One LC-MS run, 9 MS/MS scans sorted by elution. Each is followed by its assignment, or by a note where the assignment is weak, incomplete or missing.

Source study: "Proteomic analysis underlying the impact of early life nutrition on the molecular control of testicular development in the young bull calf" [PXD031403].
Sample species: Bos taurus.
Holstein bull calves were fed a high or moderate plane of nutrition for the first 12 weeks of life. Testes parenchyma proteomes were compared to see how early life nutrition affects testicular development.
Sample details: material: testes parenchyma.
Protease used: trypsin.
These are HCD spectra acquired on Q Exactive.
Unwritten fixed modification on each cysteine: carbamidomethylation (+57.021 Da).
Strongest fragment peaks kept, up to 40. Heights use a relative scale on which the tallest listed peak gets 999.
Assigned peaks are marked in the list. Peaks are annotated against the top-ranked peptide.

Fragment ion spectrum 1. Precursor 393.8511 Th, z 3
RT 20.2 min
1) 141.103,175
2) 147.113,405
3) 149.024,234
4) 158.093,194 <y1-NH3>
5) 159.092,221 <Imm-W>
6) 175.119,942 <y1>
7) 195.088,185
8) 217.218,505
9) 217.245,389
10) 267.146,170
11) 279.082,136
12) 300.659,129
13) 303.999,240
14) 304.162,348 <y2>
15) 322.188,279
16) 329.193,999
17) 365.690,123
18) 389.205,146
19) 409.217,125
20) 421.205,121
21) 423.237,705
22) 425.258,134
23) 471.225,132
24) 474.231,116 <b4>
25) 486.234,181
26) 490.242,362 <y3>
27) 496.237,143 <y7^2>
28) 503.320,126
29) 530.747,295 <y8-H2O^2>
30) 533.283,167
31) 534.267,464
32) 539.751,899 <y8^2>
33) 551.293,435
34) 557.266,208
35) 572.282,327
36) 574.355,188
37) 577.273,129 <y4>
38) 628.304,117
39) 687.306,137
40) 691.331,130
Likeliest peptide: TSREESWER, confident, 99%

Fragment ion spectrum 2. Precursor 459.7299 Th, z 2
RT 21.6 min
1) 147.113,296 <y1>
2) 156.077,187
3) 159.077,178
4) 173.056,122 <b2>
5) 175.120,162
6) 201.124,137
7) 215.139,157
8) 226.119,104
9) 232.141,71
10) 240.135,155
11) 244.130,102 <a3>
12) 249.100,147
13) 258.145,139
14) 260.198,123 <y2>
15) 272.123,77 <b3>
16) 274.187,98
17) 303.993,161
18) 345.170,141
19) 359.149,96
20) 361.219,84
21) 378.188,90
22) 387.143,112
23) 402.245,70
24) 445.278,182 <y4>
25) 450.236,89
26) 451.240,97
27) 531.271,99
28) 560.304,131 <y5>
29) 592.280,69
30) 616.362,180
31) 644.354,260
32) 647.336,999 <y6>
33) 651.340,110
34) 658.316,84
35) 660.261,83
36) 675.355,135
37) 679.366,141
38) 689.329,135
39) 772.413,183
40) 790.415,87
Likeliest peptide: DGVSDGQLK, confident, 99%

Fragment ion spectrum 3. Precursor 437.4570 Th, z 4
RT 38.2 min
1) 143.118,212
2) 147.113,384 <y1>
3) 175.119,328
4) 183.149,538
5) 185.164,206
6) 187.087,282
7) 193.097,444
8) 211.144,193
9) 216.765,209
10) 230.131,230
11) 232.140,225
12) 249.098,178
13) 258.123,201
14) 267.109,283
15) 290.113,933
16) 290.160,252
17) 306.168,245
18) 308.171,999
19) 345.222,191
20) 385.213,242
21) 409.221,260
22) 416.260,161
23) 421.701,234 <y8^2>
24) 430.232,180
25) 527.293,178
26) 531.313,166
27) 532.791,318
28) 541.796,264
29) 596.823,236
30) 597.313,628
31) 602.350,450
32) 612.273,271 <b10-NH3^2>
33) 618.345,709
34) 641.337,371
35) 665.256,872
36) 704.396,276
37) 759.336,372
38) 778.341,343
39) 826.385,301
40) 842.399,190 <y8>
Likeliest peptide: NTEFYHIPTHSDASK, tentative, 60%

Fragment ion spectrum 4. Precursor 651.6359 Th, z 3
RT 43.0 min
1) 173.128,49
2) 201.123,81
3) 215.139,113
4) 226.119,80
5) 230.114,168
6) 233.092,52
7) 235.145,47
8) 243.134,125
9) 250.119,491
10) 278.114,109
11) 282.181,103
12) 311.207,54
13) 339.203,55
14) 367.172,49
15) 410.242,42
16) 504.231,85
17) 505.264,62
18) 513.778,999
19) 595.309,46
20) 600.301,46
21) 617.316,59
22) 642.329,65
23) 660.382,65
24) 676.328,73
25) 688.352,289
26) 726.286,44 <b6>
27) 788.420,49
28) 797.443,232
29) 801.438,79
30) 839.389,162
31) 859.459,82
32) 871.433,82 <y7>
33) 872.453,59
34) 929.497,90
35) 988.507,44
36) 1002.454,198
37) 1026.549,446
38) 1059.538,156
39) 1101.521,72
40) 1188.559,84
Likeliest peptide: AHQEMEVEQPCIQEPK, tentative, 60%; else QFKCQDDNVEGDRVSR, doubtful, 15%
Another sequence also explains some of the peaks.
Probable second peptide in the scan: ISVYYNEATGGK, 2+, precursor 651.32. Ions: b2 at 201.123, y7 at 676.328, y8 at 839.389, y9 at 1002.454, y10 at 1101.521, y11 at 1188.559

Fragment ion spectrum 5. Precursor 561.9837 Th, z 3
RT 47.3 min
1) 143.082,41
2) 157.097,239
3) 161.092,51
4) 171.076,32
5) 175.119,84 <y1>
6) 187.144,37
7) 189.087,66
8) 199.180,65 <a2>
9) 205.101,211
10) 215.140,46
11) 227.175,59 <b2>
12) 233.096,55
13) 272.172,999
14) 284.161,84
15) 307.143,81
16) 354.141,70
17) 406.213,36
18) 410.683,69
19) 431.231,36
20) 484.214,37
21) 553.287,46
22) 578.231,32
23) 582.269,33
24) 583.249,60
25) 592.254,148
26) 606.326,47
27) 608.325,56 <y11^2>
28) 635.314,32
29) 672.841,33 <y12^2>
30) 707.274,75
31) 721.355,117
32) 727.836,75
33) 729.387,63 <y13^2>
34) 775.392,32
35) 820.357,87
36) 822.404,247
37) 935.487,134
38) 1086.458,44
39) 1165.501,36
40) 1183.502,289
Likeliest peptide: LLLEGISSTHAHHLR, fairly confident, 90%

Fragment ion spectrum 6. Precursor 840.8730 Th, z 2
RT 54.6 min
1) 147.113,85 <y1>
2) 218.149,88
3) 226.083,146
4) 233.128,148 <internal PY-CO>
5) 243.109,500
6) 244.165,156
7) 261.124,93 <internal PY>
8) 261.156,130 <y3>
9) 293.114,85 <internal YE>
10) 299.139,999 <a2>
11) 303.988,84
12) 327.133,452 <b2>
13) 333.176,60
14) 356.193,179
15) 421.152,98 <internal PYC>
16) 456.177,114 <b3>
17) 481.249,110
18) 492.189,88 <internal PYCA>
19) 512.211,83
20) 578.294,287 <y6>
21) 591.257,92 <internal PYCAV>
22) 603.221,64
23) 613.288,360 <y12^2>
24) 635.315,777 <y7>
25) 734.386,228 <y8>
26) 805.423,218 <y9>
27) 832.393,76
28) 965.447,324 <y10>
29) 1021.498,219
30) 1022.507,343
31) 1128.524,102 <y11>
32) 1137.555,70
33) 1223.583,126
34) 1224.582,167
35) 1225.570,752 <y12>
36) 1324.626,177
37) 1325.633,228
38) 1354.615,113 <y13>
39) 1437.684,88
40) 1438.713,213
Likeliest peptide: YYEPYCAVGPGYGGK, confident, 99%

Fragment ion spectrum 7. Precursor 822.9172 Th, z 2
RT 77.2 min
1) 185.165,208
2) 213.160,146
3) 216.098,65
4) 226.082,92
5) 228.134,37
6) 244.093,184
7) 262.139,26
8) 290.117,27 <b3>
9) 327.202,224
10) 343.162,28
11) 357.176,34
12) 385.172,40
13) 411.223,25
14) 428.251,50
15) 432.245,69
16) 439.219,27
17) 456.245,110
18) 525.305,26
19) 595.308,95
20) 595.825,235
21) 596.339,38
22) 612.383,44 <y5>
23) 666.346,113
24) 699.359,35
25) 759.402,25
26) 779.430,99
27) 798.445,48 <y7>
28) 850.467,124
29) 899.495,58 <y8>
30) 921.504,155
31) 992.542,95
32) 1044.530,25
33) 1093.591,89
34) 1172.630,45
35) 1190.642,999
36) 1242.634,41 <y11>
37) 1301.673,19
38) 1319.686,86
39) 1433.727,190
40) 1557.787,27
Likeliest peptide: TMGIDDLTGEPLVQR, fairly confident, 90%
Probable second peptide in the scan: VINEPTAAALAYGLDK, 2+, precursor 823.45. Ions: b2 at 213.160, y2 at 262.139, b3 at 327.202, y4 at 432.245, b4 at 456.245, y5 at 595.308, y6 at 666.346, y7 at 779.430, y8 at 850.467, y9 at 921.504, y10 at 992.542, y11 at 1093.591, y12 at 1190.642, y13 at 1319.686, y14 at 1433.727

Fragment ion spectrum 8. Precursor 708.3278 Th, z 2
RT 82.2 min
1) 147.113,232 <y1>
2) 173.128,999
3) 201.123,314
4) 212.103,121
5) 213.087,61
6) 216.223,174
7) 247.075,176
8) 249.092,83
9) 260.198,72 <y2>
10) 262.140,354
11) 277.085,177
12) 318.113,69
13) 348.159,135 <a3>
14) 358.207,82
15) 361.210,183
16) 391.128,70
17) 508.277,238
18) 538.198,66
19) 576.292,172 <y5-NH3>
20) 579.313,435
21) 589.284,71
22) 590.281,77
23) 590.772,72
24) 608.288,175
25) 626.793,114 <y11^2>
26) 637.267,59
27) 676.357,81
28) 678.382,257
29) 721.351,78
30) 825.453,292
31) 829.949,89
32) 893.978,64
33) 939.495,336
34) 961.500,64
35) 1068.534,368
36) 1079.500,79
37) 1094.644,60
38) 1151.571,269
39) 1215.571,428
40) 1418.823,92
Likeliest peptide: YPDENGFDAFLK, fairly confident, 90%
Probable second peptide in the scan: TVM[+15.9949]ENFVAFVDK, 2+, precursor 708.35. Ions: b2 at 201.123, y2 at 262.140, y3 at 361.210, y4 at 508.277, y5 at 579.313, y6 at 678.382, y7 at 825.453, y8 at 939.495, y9 at 1068.534, y10 at 1215.571

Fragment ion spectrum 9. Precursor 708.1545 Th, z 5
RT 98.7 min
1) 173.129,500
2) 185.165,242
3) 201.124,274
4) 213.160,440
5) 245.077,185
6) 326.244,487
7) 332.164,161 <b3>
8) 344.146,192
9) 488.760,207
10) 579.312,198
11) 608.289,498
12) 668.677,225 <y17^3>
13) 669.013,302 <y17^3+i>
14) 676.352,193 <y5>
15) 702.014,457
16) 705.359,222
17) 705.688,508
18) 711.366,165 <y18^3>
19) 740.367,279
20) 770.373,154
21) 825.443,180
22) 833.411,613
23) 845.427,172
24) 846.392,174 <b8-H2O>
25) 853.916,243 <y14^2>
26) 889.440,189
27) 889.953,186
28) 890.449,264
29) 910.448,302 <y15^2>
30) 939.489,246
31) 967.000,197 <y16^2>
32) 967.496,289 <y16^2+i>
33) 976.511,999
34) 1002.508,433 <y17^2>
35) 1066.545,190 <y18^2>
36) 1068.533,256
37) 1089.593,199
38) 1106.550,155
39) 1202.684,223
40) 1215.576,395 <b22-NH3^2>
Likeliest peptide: M[+15.9949]ALIQM[+15.9949]GSVEEAIQALIDLHNHDLGENHHLR, tentative, 60%
Probable second peptide in the scan: IVILPDYLEIAR, 2+, precursor 707.92. Ions: b2 at 213.160, b3 at 326.244, y8 at 976.511, y9 at 1089.593, y10 at 1202.684